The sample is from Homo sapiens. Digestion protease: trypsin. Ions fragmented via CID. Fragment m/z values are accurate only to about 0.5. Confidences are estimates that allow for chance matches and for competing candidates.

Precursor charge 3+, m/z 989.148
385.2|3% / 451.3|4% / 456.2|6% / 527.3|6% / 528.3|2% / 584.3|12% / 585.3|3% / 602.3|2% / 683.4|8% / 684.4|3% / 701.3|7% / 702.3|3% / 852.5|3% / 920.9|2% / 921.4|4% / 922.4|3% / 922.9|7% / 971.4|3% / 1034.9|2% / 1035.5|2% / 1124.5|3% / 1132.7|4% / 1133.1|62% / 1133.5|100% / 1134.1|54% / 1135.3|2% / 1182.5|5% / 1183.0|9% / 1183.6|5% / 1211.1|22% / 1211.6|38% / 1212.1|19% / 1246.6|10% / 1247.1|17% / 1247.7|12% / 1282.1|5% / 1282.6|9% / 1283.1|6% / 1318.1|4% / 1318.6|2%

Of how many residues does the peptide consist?
The peptide has 25 residues.

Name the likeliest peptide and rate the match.
SIMAAAGVPVVEGYHGEDQSDQC(+57.02)LK(+304.21)
Probability correct: 99%

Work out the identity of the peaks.
1133.5 y17²⁺, 1211.6 y19²⁺, 1247.1 y20²⁺, 584.3 b7-H2O, 1282.6 y21²⁺, 1183.0 y18²⁺, 683.4 b8-H2O, 701.3 b8, 527.3 b6-H2O, 456.2 b5-H2O, 451.3 y1, 585.3 b7-H2O 13C, 684.4 b8-H2O 13C, 702.3 b8 13C, 385.2 b4-H2O, 852.5 y4, 920.9 y13²⁺, 602.3 b7, 528.3 b6-H2O 13C, 1034.9 y15²⁺

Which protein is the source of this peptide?
Methylcrotonoyl-CoA carboxylase subunit alpha, mitochondrial (MCCC1, Q96RQ3), residues 168 to 192.